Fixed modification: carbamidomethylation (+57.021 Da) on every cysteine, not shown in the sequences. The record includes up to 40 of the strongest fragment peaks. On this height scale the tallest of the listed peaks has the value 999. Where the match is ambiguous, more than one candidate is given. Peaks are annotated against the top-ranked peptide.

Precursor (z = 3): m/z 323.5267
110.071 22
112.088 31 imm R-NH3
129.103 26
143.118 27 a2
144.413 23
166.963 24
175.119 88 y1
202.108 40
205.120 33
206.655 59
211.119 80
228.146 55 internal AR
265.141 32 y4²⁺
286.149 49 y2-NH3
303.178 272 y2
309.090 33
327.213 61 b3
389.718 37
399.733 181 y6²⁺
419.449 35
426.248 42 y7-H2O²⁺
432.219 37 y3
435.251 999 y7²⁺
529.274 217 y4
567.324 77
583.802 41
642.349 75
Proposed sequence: VARIPEQR 0.99
Modifications: none; Chemical formula: C41H73N15O12; Calculated monoisotopic mass: 967.5563 Da; Error: +2.0 ppm; Bond coverage: 7 of 7; Protein: Tumor necrosis factor receptor superfamily member 19L (RELT, Q969Z4); Order not fixed by the main ion series: none

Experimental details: The sample was taken from Homo sapiens. The digest was prepared with trypsin. Spectra were acquired by HCD fragmentation.